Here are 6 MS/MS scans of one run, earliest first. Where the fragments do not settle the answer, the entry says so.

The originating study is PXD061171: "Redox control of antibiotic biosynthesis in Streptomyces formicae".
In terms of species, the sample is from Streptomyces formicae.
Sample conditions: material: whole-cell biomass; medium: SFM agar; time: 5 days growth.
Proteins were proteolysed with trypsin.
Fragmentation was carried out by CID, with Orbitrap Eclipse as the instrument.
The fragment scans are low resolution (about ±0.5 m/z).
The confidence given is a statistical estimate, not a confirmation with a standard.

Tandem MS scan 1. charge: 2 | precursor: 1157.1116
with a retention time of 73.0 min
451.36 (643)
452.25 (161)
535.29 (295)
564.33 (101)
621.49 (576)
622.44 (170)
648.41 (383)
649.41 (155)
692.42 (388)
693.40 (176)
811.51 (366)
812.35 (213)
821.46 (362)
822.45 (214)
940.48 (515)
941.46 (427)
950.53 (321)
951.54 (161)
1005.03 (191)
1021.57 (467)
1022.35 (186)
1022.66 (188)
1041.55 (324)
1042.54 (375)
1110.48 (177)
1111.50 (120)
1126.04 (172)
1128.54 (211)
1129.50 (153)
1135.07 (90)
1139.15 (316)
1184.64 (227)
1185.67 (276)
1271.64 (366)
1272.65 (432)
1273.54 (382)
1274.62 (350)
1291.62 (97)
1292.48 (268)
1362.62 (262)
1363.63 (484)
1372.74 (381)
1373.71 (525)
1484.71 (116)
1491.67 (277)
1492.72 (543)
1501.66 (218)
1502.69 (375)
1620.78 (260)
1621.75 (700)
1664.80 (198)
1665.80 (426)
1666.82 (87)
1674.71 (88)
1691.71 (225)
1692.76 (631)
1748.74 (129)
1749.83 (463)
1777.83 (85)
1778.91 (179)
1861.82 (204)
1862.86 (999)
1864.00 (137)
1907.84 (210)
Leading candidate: (tmtpro)-TELYETSYAEEAGIK(tmtpro) picked at isotope +1 (65%); else (tmtpro)-TEIYETSYAEEAGIK(tmtpro) picked at isotope +1 (35%)
Ions assigned, taking the likeliest candidate: {"y1": 451.36, "y2": 564.33, "y3": 621.49, "y4": 692.42, "y5": 821.46, "y6": 950.53, "y7": 1021.57, "y8": 1184.64, "y9": 1271.64, "y10": 1372.74, "y11": 1501.66, "y12": 1664.80, "y13": 1777.83, "b2": 535.29, "b3": 648.41, "b4": 811.51, "b5": 940.48, "b6": 1041.55, "b7": 1128.54, "b8": 1291.62, "b9": 1362.62, "b10": 1491.67, "b11": 1620.78, "b12": 1691.71, "b13": 1748.74, "b14": 1861.82, "y11-NH3": 1484.71, "b7-H2O": 1110.48, "y1 iso1": 452.25, "y3 iso1": 622.44, "b3 iso1": 649.41, "y4 iso1": 693.40, "b4 iso1": 812.35, "y5 iso1": 822.45, "y6 iso1": 951.54, "b7-H2O iso1": 1111.50, "b7 iso1": 1129.50}

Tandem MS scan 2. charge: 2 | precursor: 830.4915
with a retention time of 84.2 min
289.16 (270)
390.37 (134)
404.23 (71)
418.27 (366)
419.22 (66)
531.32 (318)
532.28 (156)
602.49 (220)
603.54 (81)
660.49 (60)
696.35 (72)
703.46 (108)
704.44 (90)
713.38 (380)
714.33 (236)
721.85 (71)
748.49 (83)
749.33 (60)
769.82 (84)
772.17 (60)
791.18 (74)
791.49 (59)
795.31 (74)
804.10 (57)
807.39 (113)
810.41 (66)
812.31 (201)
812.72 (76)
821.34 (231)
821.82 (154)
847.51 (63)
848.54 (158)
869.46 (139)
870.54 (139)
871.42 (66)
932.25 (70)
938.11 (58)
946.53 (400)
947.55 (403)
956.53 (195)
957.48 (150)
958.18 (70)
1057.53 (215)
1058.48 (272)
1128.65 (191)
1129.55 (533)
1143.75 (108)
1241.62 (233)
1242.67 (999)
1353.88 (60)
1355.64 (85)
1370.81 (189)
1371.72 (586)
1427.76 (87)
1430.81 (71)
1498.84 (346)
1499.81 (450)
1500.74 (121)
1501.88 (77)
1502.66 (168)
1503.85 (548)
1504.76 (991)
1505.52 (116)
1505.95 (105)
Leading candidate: (tmtpro)-LLATSGVPVLDGGR picked at isotope +1 (99%)
Intensity explained: 34%
Bonds covered: 10 of 13
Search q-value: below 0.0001
Protein's organism: Streptomyces formicae
Residues the ladder does not order: P8-L10, G13-R14
Ions assigned: {"y3": 289.16, "y4": 404.23, "y7": 713.38, "y8": 812.31, "y9": 869.46, "y10": 956.53, "y11": 1057.53, "y12": 1128.65, "y13": 1241.62, "b1": 418.27, "b2": 531.32, "b3": 602.49, "b4": 703.46, "b6": 847.51, "b7": 946.53, "b11": 1370.81, "b12": 1427.76, "y7-NH3": 696.35, "y8-NH3": 795.31, "a1": 390.37, "b1 iso1": 419.22, "b3 iso1": 603.54, "y10 iso1": 957.48}

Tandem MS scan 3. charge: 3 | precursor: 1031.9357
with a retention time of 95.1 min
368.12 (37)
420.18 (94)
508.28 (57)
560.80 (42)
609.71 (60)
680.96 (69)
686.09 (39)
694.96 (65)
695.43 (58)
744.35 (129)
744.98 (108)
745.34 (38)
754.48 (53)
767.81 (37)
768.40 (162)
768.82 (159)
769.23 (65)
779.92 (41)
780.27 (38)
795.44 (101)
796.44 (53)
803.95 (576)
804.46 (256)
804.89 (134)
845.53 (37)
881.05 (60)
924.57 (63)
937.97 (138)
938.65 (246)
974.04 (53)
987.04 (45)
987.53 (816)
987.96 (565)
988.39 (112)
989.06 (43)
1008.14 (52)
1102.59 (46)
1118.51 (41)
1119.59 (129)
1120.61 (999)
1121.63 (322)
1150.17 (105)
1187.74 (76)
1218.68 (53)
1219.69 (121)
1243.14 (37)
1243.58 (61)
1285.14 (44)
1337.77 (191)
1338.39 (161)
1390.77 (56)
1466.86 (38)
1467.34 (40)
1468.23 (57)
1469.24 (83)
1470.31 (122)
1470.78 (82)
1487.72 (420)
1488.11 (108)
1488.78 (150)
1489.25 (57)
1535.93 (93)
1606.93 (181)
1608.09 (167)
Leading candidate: (tmtpro)-N(deam)GK(tmtpro)PVLGLFAPGNVPVEWTGK(tmtpro) (95%)
Intensity explained: 63%
Bonds covered: 13 of 20
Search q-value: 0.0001
Protein's organism: Streptomyces formicae
Residues the ladder does not order: G2-L6, G7-L8, P15-V16, G20-K21
Ions assigned: {"y2": 508.28, "y4": 795.44, "y5": 924.57, "y7": 1120.61, "y7²⁺": 560.80, "y8": 1219.69, "y10": 1390.77, "y11": 1487.72, "y11²⁺": 744.35, "y12²⁺": 779.92, "y15²⁺": 938.65, "y20²⁺": 1337.77, "b1": 420.18, "b6": 1218.68, "b8²⁺": 694.96, "b9": 1535.93, "b9²⁺": 768.40, "b10": 1606.93, "b10²⁺": 803.95, "b12²⁺": 881.05, "b13²⁺": 937.97, "b14²⁺": 987.53, "b17²⁺": 1150.17, "b18²⁺": 1243.14, "y7-H2O": 1102.59, "y11-NH3": 1470.78, "y4 iso1": 796.44, "y7 iso1": 1121.63, "b10 iso1": 1608.09}

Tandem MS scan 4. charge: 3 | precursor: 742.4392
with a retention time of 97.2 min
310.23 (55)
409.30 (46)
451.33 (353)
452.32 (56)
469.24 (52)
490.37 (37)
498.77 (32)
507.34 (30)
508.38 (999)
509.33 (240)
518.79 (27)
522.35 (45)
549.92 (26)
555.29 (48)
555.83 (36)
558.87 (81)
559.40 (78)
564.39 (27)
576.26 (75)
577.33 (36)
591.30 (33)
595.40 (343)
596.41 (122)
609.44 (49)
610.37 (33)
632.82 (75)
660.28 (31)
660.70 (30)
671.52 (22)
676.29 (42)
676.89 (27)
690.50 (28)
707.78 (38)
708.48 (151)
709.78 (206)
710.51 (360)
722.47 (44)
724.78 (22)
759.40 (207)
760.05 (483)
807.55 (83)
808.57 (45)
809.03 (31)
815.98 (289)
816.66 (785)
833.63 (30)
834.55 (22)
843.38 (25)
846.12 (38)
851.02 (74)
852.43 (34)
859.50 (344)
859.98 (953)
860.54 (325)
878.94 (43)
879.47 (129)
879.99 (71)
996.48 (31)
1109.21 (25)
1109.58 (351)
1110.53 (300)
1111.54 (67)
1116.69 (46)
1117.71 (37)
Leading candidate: (tmtpro)-N(deam)YIDQGIPLVVLSGK(tmtpro) (80%); else (tmtpro)-NYIDQ(deam)GIPLVVLSGK(tmtpro) (10%)
Protein's organism: Streptomyces formicae
Ions assigned, taking the likeliest candidate: {"y1": 451.33, "y2": 508.38, "y3": 595.40, "y4": 708.48, "y5": 807.55, "y8": 1116.69, "y8²⁺": 558.87, "b6": 996.48, "b7": 1109.58, "b10²⁺": 709.78, "b11²⁺": 759.40, "b12²⁺": 815.98, "b13²⁺": 859.98, "y2-H2O": 490.37, "y4-H2O": 690.50, "b14-H2O²⁺ or b14-NH3²⁺": 879.47, "y1 iso1": 452.32, "y2 iso1": 509.33, "y3 iso1": 596.41, "y5 iso1": 808.57, "b7 iso1": 1110.53, "y8 iso1": 1117.71}

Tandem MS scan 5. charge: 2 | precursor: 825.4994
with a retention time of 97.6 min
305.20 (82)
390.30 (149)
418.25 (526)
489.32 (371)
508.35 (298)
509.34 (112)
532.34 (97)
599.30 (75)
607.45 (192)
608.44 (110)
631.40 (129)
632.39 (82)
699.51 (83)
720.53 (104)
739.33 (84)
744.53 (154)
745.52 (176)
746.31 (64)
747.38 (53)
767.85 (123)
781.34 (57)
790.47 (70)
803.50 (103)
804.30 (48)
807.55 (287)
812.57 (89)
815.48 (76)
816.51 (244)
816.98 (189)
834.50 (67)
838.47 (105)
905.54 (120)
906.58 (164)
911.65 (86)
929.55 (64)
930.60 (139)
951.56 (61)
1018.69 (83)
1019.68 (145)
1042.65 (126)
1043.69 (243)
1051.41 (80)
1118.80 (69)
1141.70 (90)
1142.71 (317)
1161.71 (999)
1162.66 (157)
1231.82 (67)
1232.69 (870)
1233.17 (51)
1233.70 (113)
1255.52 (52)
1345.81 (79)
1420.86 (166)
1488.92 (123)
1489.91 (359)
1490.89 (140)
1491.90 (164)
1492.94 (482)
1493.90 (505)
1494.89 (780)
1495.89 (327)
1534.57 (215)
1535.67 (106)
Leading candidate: (tmtpro)-LAPLIVFTGATSR (99%)
Intensity explained: 33%
Bonds covered: 5 of 12
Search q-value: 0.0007
Protein's organism: Streptomyces formicae
Cleavage: one end was not made by the enzyme
Residues the ladder does not order: P3-L4, F7-R13
Ions assigned: {"y7": 739.33, "y8": 838.47, "y9": 951.56, "y11": 1161.71, "y12": 1232.69, "b1": 418.25, "b2": 489.32, "b4": 699.51, "b5": 812.57, "b6": 911.65, "b8-H2O": 1141.70, "a1": 390.30, "parent-H2O²⁺": 816.51, "y11 iso1": 1162.66}

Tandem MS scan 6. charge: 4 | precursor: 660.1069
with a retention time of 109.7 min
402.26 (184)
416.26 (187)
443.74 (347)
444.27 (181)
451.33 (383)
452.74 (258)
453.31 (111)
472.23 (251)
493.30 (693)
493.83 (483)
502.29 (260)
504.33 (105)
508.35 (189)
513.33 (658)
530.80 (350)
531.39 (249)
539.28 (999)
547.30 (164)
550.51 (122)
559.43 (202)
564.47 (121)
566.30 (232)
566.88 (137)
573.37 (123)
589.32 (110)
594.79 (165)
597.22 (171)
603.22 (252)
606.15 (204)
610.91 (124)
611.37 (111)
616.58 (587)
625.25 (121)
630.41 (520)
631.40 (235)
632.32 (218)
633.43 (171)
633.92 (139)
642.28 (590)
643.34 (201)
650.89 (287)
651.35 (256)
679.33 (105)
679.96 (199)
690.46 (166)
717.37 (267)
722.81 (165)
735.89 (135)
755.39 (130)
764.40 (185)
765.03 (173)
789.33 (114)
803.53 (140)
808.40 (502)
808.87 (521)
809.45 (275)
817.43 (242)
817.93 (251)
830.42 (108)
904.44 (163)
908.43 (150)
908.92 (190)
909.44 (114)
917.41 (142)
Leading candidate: (tmtpro)-AQWLTVGAEFTNALLSGTPEAR picked at isotope +1 (99%)
Intensity explained: 16%
Bonds covered: 10 of 21
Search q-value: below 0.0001
Residues the ladder does not order: A1-Q2, G7-L14, P19-R22
Ions assigned: {"y4": 472.23, "y5": 573.37, "y6": 630.41, "y7": 717.37, "y8": 830.42, "y16²⁺": 817.43, "y18²⁺": 917.41, "b2": 504.33, "b3": 690.46, "b4": 803.53, "b5": 904.44, "y6 iso1": 631.40}